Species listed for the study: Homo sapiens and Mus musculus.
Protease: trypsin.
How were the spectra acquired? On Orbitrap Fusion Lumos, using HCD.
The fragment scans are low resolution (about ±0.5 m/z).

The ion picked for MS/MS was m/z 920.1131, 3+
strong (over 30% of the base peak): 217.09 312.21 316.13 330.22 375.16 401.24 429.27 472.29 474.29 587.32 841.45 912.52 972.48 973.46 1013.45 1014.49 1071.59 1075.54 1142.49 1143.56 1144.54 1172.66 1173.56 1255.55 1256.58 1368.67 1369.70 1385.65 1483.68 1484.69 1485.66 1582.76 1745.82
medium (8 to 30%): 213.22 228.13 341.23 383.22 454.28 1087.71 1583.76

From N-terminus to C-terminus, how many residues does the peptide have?
Its length is 24 residues.

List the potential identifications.
DTLAAISEVLYVDLLEGDTEC[Nethylmaleimide]HAR 99%

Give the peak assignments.
383.22: y3; 841.45: y6; 1013.45: y8; 1142.49: y9; 1255.55: y10; 1368.67: y11; 1483.68: y12; 1582.76: y13; 1745.82: y14; 1087.71: y18++; 217.09: b2; 330.22: b3; 401.24: b4; 472.29: b5; 228.13: y2-H2O; 312.21: b3-H2O; 454.28: b5-H2O; 1014.49: y8 M+1; 1143.56: y9 M+1; 1256.58: y10 M+1; 1369.70: y11 M+1; 1484.69: y12 M+1; 1583.76: y13 M+1

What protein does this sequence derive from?
La-related protein 7 (LARP7, Q4G0J3, Homo sapiens), residues 473 to 496.

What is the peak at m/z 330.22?
The ion at m/z 330.22 is b3, corresponding to the first 3 residues (DTL), charge 1+.